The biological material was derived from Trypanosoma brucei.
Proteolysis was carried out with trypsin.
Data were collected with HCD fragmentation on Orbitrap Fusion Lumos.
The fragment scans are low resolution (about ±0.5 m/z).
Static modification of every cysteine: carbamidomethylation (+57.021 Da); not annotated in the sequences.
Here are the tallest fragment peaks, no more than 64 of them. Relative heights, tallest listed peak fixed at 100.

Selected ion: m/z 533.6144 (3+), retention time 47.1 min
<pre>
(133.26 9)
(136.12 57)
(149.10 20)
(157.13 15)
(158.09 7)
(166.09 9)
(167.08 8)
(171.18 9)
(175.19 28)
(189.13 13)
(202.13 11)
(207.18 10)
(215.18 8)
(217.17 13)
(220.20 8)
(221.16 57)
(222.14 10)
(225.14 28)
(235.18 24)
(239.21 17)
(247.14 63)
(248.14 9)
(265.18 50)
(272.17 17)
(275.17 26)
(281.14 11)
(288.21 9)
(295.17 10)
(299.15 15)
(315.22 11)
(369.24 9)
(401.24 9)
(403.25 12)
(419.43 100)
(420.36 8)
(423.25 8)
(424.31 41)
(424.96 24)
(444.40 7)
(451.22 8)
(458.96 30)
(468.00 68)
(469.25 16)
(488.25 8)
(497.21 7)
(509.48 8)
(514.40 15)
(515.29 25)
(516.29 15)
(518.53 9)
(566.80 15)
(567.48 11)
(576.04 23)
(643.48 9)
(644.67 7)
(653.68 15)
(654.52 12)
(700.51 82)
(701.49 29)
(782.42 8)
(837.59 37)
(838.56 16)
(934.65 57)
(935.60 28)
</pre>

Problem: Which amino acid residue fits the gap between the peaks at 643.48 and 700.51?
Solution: Delta = 57.03; match: glycine (G) (residue mass 57.02).

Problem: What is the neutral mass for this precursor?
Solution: It comes to 1597.821 Da, via (m/z − 1.00728) × 3.

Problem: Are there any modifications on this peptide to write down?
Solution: Nope.

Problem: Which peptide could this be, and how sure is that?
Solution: {"EYGVDTPHGELLLR": "99%"}

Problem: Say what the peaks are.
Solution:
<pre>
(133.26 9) unassigned
(136.12 57) imm Y
(149.10 20) unassigned
(157.13 15) y1-H2O
(158.09 7) unassigned
(166.09 9) unassigned
(167.08 8) unassigned
(171.18 9) unassigned
(175.19 28) y1
(189.13 13) unassigned
(202.13 11) unassigned
(207.18 10) unassigned
(215.18 8) unassigned
(217.17 13) unassigned
(220.20 8) unassigned
(221.16 57) unassigned
(222.14 10) unassigned
(225.14 28) unassigned
(235.18 24) unassigned
(239.21 17) unassigned
(247.14 63) unassigned
(248.14 9) unassigned
(265.18 50) a2
(272.17 17) unassigned
(275.17 26) b2-H2O
(281.14 11) unassigned
(288.21 9) y2
(295.17 10) unassigned
(299.15 15) unassigned
(315.22 11) unassigned
(369.24 9) unassigned
(401.24 9) y3
(403.25 12) unassigned
(419.43 100) y7^2
(420.36 8) unassigned
(423.25 8) unassigned
(424.31 41) unassigned
(424.96 24) unassigned
(444.40 7) unassigned
(451.22 8) unassigned
(458.96 30) unassigned
(468.00 68) y8^2
(469.25 16) unassigned
(488.25 8) unassigned
(497.21 7) unassigned
(509.48 8) unassigned
(514.40 15) y4
(515.29 25) unassigned
(516.29 15) unassigned
(518.53 9) y9^2
(566.80 15) unassigned
(567.48 11) unassigned
(576.04 23) y10^2
(643.48 9) y5
(644.67 7) unassigned
(653.68 15) unassigned
(654.52 12) unassigned
(700.51 82) y6
(701.49 29) y6 13C
(782.42 8) unassigned
(837.59 37) y7
(838.56 16) y7 13C
(934.65 57) y8
(935.60 28) y8 13C
</pre>

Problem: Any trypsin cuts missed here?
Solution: There are none.

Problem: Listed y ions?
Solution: y1, y2, y3, y4, y5, y6, y7, y8, y9 and y10.